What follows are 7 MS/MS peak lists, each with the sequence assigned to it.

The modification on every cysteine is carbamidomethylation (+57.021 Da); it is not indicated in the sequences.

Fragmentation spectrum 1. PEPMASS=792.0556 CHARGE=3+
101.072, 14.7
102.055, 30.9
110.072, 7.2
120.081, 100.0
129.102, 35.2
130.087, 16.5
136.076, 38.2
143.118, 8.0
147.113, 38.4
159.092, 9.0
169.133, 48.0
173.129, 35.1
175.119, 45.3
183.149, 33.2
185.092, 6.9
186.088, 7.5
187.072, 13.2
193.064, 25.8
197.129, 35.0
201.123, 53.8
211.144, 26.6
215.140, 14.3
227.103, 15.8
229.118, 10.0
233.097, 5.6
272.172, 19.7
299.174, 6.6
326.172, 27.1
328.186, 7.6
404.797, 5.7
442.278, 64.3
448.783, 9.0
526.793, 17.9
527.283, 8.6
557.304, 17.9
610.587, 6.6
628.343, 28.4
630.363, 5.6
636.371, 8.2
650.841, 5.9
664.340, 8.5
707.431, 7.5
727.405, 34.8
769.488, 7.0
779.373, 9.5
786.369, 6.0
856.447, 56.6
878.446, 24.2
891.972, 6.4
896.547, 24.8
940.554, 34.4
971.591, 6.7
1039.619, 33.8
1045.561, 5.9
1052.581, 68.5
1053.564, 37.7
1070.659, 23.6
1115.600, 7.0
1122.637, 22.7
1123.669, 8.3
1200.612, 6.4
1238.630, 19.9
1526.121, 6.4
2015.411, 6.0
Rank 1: ENASLMTELFGEPVEVADGLPR (prob. 90%)
Explained peaks:
101.072, 14.7 = ?
102.055, 30.9 = a1+
110.072, 7.2 = ?
120.081, 100.0 = immonium F
129.102, 35.2 = ?
130.087, 16.5 = ?
136.076, 38.2 = ?
143.118, 8.0 = ?
147.113, 38.4 = ?
159.092, 9.0 = ?
169.133, 48.0 = ?
173.129, 35.1 = ?
175.119, 45.3 = y1+
183.149, 33.2 = ?
185.092, 6.9 = ?
186.088, 7.5 = ?
187.072, 13.2 = ?
193.064, 25.8 = ?
197.129, 35.0 = ?
201.123, 53.8 = ?
211.144, 26.6 = ?
215.140, 14.3 = ?
227.103, 15.8 = ?
229.118, 10.0 = ?
233.097, 5.6 = ?
272.172, 19.7 = y2+
299.174, 6.6 = ?
326.172, 27.1 = int EPV
328.186, 7.6 = int VEV
404.797, 5.7 = ?
442.278, 64.3 = y4+
448.783, 9.0 = ?
526.793, 17.9 = y10++
527.283, 8.6 = ?
557.304, 17.9 = y5+
610.587, 6.6 = ?
628.343, 28.4 = y6+
630.363, 5.6 = ?
636.371, 8.2 = ?
650.841, 5.9 = ?
664.340, 8.5 = ?
707.431, 7.5 = ?
727.405, 34.8 = y7+
769.488, 7.0 = ?
779.373, 9.5 = ?
786.369, 6.0 = precursor-NH3+++
856.447, 56.6 = y8+
878.446, 24.2 = ?
891.972, 6.4 = ?
896.547, 24.8 = ?
940.554, 34.4 = ?
971.591, 6.7 = ?
1039.619, 33.8 = ?
1045.561, 5.9 = ?
1052.581, 68.5 = y10+
1053.564, 37.7 = ?
1070.659, 23.6 = ?
1115.600, 7.0 = ?
1122.637, 22.7 = ?
1123.669, 8.3 = ?
1200.612, 6.4 = ?
1238.630, 19.9 = y12+
1526.121, 6.4 = ?
2015.411, 6.0 = ?

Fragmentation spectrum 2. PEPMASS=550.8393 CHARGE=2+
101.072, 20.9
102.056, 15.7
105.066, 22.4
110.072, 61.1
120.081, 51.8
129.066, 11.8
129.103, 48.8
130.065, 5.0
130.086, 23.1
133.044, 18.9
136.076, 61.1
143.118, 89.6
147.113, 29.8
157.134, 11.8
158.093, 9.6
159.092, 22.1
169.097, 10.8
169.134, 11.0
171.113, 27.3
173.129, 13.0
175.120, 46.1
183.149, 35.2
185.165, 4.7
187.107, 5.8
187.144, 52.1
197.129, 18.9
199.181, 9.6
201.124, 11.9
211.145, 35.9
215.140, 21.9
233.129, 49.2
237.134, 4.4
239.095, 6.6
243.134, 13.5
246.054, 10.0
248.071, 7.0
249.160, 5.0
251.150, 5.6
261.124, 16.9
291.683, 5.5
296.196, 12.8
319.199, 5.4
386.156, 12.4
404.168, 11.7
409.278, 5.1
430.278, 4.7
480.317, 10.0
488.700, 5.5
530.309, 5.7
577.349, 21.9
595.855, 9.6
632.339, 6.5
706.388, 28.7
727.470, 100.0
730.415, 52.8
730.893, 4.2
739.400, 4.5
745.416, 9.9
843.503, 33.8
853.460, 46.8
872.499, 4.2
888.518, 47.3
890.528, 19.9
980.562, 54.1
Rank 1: LPYPVVLATK (prob. 90%)
Explained peaks:
101.072, 20.9 = ?
102.056, 15.7 = ?
105.066, 22.4 = ?
110.072, 61.1 = ?
120.081, 51.8 = ?
129.066, 11.8 = ?
129.103, 48.8 = y1-H2O+
130.065, 5.0 = ?
130.086, 23.1 = y1-NH3+
133.044, 18.9 = ?
136.076, 61.1 = immonium Y
143.118, 89.6 = ?
147.113, 29.8 = y1+
157.134, 11.8 = ?
158.093, 9.6 = ?
159.092, 22.1 = ?
169.097, 10.8 = ?
169.134, 11.0 = ?
171.113, 27.3 = ?
173.129, 13.0 = ?
175.120, 46.1 = ?
183.149, 35.2 = a2+
185.165, 4.7 = ?
187.107, 5.8 = ?
187.144, 52.1 = ?
197.129, 18.9 = ?
199.181, 9.6 = ?
201.124, 11.9 = ?
211.145, 35.9 = b2+
215.140, 21.9 = ?
233.129, 49.2 = ?
237.134, 4.4 = ?
239.095, 6.6 = ?
243.134, 13.5 = ?
246.054, 10.0 = ?
248.071, 7.0 = ?
249.160, 5.0 = ?
251.150, 5.6 = ?
261.124, 16.9 = ?
291.683, 5.5 = ?
296.196, 12.8 = int PVV
319.199, 5.4 = y3+
386.156, 12.4 = ?
404.168, 11.7 = ?
409.278, 5.1 = ?
430.278, 4.7 = ?
480.317, 10.0 = int PVVLA
488.700, 5.5 = ?
530.309, 5.7 = ?
577.349, 21.9 = ?
595.855, 9.6 = ?
632.339, 6.5 = ?
706.388, 28.7 = ?
727.470, 100.0 = y7+
730.415, 52.8 = ?
730.893, 4.2 = ?
739.400, 4.5 = ?
745.416, 9.9 = ?
843.503, 33.8 = ?
853.460, 46.8 = ?
872.499, 4.2 = ?
888.518, 47.3 = ?
890.528, 19.9 = ?
980.562, 54.1 = ?

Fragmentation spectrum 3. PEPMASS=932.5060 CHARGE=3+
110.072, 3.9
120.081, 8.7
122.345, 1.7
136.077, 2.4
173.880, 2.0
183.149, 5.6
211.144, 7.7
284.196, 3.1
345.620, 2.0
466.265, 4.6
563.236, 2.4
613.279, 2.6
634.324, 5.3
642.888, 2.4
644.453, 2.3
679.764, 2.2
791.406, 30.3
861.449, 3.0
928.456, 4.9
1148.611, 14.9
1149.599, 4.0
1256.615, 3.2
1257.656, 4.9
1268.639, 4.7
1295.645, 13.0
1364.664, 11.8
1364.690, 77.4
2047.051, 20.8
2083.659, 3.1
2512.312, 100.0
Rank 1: LGIPPSLAPLLTEEPPIEHPDYLQR (prob. 90%)
Explained peaks:
110.072, 3.9 = immonium H
120.081, 8.7 = ?
122.345, 1.7 = ?
136.077, 2.4 = immonium Y
173.880, 2.0 = ?
183.149, 5.6 = int IP-CO
211.144, 7.7 = int IP
284.196, 3.1 = b3+
345.620, 2.0 = ?
466.265, 4.6 = int PPSLA
563.236, 2.4 = ?
613.279, 2.6 = ?
634.324, 5.3 = y10++
642.888, 2.4 = ?
644.453, 2.3 = ?
679.764, 2.2 = ?
791.406, 30.3 = y6+
861.449, 3.0 = ?
928.456, 4.9 = y7+
1148.611, 14.9 = ?
1149.599, 4.0 = ?
1256.615, 3.2 = ?
1257.656, 4.9 = ?
1268.639, 4.7 = ?
1295.645, 13.0 = ?
1364.664, 11.8 = ?
1364.690, 77.4 = y11+
2047.051, 20.8 = y17+
2083.659, 3.1 = ?
2512.312, 100.0 = y22+

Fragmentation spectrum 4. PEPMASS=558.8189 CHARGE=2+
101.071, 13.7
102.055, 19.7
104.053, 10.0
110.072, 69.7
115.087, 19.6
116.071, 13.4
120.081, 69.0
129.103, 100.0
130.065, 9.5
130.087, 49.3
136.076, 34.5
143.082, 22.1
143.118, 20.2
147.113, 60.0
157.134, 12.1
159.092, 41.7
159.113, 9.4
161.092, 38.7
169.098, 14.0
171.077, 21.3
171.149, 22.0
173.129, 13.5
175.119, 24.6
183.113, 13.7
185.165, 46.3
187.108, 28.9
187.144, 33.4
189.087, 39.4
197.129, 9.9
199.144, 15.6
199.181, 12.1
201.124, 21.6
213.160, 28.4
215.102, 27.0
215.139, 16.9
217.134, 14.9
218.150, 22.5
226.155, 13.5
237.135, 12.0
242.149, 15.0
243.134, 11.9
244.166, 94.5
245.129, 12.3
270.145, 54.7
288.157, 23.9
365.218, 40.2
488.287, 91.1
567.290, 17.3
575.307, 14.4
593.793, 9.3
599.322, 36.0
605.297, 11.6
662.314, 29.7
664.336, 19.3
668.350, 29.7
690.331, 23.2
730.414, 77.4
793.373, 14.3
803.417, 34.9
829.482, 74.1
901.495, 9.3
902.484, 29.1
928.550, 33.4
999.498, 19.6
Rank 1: TSVVLEPFPK (prob. 99%)
Explained peaks:
101.071, 13.7 = ?
102.055, 19.7 = immonium E
104.053, 10.0 = ?
110.072, 69.7 = ?
115.087, 19.6 = ?
116.071, 13.4 = ?
120.081, 69.0 = immonium F
129.103, 100.0 = y1-H2O+
130.065, 9.5 = ?
130.087, 49.3 = y1-NH3+
136.076, 34.5 = ?
143.082, 22.1 = ?
143.118, 20.2 = ?
147.113, 60.0 = y1+
157.134, 12.1 = ?
159.092, 41.7 = ?
159.113, 9.4 = int SV-CO
161.092, 38.7 = a2+
169.098, 14.0 = int SV-H2O
171.077, 21.3 = b2-H2O+
171.149, 22.0 = int VV-CO
173.129, 13.5 = ?
175.119, 24.6 = ?
183.113, 13.7 = ?
185.165, 46.3 = int VL-CO
187.108, 28.9 = int SV
187.144, 33.4 = ?
189.087, 39.4 = b2+
197.129, 9.9 = ?
199.144, 15.6 = int VV
199.181, 12.1 = ?
201.124, 21.6 = ?
213.160, 28.4 = int VL
215.102, 27.0 = ?
215.139, 16.9 = int LE-CO
217.134, 14.9 = int PF-CO
218.150, 22.5 = ?
226.155, 13.5 = y2-H2O+
237.135, 12.0 = ?
242.149, 15.0 = ?
243.134, 11.9 = int LE
244.166, 94.5 = y2+
245.129, 12.3 = int PF
270.145, 54.7 = b3-H2O+
288.157, 23.9 = b3+
365.218, 40.2 = ?
488.287, 91.1 = y4+
567.290, 17.3 = ?
575.307, 14.4 = ?
593.793, 9.3 = ?
599.322, 36.0 = y5-H2O+
605.297, 11.6 = ?
662.314, 29.7 = ?
664.336, 19.3 = ?
668.350, 29.7 = ?
690.331, 23.2 = ?
730.414, 77.4 = y6+
793.373, 14.3 = ?
803.417, 34.9 = ?
829.482, 74.1 = y7+
901.495, 9.3 = ?
902.484, 29.1 = ?
928.550, 33.4 = y8+
999.498, 19.6 = ?

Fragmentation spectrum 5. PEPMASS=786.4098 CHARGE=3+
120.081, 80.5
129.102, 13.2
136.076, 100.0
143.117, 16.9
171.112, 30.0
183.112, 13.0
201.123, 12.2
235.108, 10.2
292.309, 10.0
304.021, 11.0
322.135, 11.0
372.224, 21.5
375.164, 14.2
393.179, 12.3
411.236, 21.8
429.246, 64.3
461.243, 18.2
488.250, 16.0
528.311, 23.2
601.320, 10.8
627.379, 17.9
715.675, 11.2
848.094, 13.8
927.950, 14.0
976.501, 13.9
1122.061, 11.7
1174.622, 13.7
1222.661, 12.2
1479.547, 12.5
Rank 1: ISYAALPGYAQFVDAYVVGPAGK (prob. 90%)
Explained peaks:
120.081, 80.5 = immonium F
129.102, 13.2 = y1-H2O+
136.076, 100.0 = immonium Y
143.117, 16.9 = ?
171.112, 30.0 = ?
183.112, 13.0 = b2-H2O+
201.123, 12.2 = b2+
235.108, 10.2 = int YA
292.309, 10.0 = ?
304.021, 11.0 = ?
322.135, 11.0 = ?
372.224, 21.5 = y4+
375.164, 14.2 = ?
393.179, 12.3 = int SYAA
411.236, 21.8 = ?
429.246, 64.3 = y5+
461.243, 18.2 = ?
488.250, 16.0 = b5-H2O+
528.311, 23.2 = y6+
601.320, 10.8 = ?
627.379, 17.9 = y7+
715.675, 11.2 = ?
848.094, 13.8 = ?
927.950, 14.0 = ?
976.501, 13.9 = y10+
1122.061, 11.7 = ?
1174.622, 13.7 = ?
1222.661, 12.2 = y12+
1479.547, 12.5 = ?

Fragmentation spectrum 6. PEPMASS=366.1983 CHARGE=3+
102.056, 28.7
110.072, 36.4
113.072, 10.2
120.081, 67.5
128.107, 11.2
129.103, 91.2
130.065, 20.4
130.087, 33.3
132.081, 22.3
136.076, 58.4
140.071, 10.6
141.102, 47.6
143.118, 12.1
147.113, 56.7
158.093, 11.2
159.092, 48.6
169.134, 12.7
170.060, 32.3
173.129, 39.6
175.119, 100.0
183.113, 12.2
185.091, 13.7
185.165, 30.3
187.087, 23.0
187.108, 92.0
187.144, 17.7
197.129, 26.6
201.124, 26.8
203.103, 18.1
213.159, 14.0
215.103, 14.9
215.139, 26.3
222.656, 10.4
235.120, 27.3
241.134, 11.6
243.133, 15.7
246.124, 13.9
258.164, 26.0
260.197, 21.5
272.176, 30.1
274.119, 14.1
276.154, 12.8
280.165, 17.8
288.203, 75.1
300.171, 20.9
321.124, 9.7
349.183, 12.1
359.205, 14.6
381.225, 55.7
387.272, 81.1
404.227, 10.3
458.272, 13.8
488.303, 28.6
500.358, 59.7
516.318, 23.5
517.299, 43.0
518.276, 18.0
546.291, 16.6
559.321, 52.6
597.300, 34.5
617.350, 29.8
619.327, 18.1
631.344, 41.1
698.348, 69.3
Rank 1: LWVTSEPHK (prob. 98%)
Explained peaks:
102.056, 28.7 = immonium E
110.072, 36.4 = immonium H
113.072, 10.2 = ?
120.081, 67.5 = ?
128.107, 11.2 = ?
129.103, 91.2 = y1-H2O+
130.065, 20.4 = ?
130.087, 33.3 = y1-NH3+
132.081, 22.3 = ?
136.076, 58.4 = ?
140.071, 10.6 = ?
141.102, 47.6 = ?
143.118, 12.1 = ?
147.113, 56.7 = y1+
158.093, 11.2 = ?
159.092, 48.6 = immonium W
169.134, 12.7 = ?
170.060, 32.3 = ?
173.129, 39.6 = ?
175.119, 100.0 = ?
183.113, 12.2 = ?
185.091, 13.7 = ?
185.165, 30.3 = ?
187.087, 23.0 = ?
187.108, 92.0 = ?
187.144, 17.7 = ?
197.129, 26.6 = ?
201.124, 26.8 = ?
203.103, 18.1 = ?
213.159, 14.0 = ?
215.103, 14.9 = ?
215.139, 26.3 = ?
222.656, 10.4 = ?
235.120, 27.3 = ?
241.134, 11.6 = ?
243.133, 15.7 = ?
246.124, 13.9 = ?
258.164, 26.0 = ?
260.197, 21.5 = ?
272.176, 30.1 = a2+
274.119, 14.1 = ?
276.154, 12.8 = ?
280.165, 17.8 = ?
288.203, 75.1 = ?
300.171, 20.9 = b2+
321.124, 9.7 = ?
349.183, 12.1 = ?
359.205, 14.6 = ?
381.225, 55.7 = y3+
387.272, 81.1 = ?
404.227, 10.3 = ?
458.272, 13.8 = ?
488.303, 28.6 = ?
500.358, 59.7 = ?
516.318, 23.5 = ?
517.299, 43.0 = ?
518.276, 18.0 = ?
546.291, 16.6 = ?
559.321, 52.6 = ?
597.300, 34.5 = y5+
617.350, 29.8 = ?
619.327, 18.1 = ?
631.344, 41.1 = ?
698.348, 69.3 = y6+

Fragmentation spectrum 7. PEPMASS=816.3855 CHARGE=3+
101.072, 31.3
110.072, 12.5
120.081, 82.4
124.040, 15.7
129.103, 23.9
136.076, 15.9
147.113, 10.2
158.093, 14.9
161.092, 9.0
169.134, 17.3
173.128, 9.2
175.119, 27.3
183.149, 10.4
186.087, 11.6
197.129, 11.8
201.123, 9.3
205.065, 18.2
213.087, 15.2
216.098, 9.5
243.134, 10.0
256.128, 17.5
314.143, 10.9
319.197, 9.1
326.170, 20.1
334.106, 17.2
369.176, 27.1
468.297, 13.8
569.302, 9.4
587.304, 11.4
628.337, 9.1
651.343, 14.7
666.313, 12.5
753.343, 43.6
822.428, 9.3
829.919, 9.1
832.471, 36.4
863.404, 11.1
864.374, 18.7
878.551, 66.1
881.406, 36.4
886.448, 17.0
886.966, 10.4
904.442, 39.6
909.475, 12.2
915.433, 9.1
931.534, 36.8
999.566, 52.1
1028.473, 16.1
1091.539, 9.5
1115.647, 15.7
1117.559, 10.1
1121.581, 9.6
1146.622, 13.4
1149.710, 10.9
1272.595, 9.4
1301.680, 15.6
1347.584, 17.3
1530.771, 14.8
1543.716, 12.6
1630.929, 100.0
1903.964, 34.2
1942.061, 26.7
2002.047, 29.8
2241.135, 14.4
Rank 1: AKEELEGFPVGDFFQSSMETAK (prob. 90%)
Explained peaks:
101.072, 31.3 = immonium Q
110.072, 12.5 = ?
120.081, 82.4 = immonium F
124.040, 15.7 = ?
129.103, 23.9 = y1-H2O+
136.076, 15.9 = ?
147.113, 10.2 = y1+
158.093, 14.9 = ?
161.092, 9.0 = ?
169.134, 17.3 = ?
173.128, 9.2 = ?
175.119, 27.3 = ?
183.149, 10.4 = ?
186.087, 11.6 = ?
197.129, 11.8 = ?
201.123, 9.3 = y2-NH3+
205.065, 18.2 = ?
213.087, 15.2 = ?
216.098, 9.5 = ?
243.134, 10.0 = ?
256.128, 17.5 = ?
314.143, 10.9 = ?
319.197, 9.1 = y3+
326.170, 20.1 = ?
334.106, 17.2 = ?
369.176, 27.1 = int PVGD
468.297, 13.8 = ?
569.302, 9.4 = ?
587.304, 11.4 = ?
628.337, 9.1 = ?
651.343, 14.7 = ?
666.313, 12.5 = y6+
753.343, 43.6 = y7+
822.428, 9.3 = ?
829.919, 9.1 = ?
832.471, 36.4 = ?
863.404, 11.1 = ?
864.374, 18.7 = y8-NH3+
878.551, 66.1 = ?
881.406, 36.4 = y8+
886.448, 17.0 = ?
886.966, 10.4 = ?
904.442, 39.6 = b8+
909.475, 12.2 = ?
915.433, 9.1 = ?
931.534, 36.8 = ?
999.566, 52.1 = ?
1028.473, 16.1 = y9+
1091.539, 9.5 = ?
1115.647, 15.7 = ?
1117.559, 10.1 = ?
1121.581, 9.6 = ?
1146.622, 13.4 = ?
1149.710, 10.9 = ?
1272.595, 9.4 = ?
1301.680, 15.6 = ?
1347.584, 17.3 = y12+
1530.771, 14.8 = ?
1543.716, 12.6 = y14+
1630.929, 100.0 = ?
1903.964, 34.2 = ?
1942.061, 26.7 = ?
2002.047, 29.8 = ?
2241.135, 14.4 = ?

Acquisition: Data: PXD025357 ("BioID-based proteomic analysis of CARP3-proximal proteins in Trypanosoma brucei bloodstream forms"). The sample is from Trypanosoma brucei. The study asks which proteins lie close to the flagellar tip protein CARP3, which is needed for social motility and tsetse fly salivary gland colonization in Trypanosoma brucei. Proteins were digested with trypsin. The mass spectrometer used for acquisition was Q Exactive. Where isotope peaks gave a fragment's charge, it was converted to its singly charged m/z.